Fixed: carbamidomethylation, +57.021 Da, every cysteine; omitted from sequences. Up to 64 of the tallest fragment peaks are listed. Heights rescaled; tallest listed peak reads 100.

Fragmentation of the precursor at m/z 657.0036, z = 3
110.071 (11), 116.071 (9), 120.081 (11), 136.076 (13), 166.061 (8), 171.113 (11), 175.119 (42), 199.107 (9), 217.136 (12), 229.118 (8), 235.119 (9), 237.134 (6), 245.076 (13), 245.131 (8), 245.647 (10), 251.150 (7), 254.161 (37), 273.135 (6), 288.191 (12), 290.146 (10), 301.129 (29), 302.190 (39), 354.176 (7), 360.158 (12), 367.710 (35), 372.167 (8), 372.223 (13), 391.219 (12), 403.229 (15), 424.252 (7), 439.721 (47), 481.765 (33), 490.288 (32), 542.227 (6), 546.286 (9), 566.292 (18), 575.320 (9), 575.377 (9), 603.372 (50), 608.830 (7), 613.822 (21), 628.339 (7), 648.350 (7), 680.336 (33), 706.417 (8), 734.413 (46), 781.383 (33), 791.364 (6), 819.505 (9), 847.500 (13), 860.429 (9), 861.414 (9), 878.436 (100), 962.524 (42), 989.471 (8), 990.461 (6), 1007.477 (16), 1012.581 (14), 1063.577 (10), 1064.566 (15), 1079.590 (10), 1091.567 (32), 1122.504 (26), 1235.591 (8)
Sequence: RPHVIMLDEPTNYLDR
ID confidence: 99%
Mods: none
Chemical formula: C86H137N25O26S
Theoretical neutral mass: 1967.9887 Da
Precursor mass error: +0.1 ppm
Share of listed intensity explained: 81%
Bonds covered: 14 of 15
Taxon: Phaffia rhodozyma
Neutral mass: 1967.989 Da
Annotation: y1 (175.119), y2 (290.146), y3 (403.229), y4 (566.292), y5 (680.336), y6 (781.383), y7 (878.436), y7++ (439.721), y8 (1007.477), y9 (1122.504), y10 (1235.591), b2 (254.161), b3 (391.219), b4 (490.288), b4++ (245.647), b5 (603.372), b5++ (302.190), b6 (734.413), b6++ (367.710), b7 (847.500), b7++ (424.252), b8 (962.524), b8++ (481.765), b9 (1091.567), b9++ (546.286), y7-H2O (860.429), y7-NH3 (861.414), y8-H2O (989.471), b2-NH3 (237.134), a5 (575.377), a6 (706.417), a7 (819.505), a9 (1063.577), PT-CO internal (171.113), PT internal (199.107), IM-CO internal (217.136), LD internal (229.118), PH internal (235.119), DE internal (245.076), IM internal (245.131), MLD internal (360.158), imm H (110.071), imm Y (136.076)

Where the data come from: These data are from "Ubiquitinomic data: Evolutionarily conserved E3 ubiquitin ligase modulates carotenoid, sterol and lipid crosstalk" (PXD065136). Sample origin: Phaffia rhodozyma. The sample: strain: CBS 6938; genotype: wild type; material: cells; time: 12 h culture; extract: K-ε-GG ubiquitin remnant peptide enrichment. The proteins had been digested by trypsin. Setup: Q Exactive HF-X, HCD.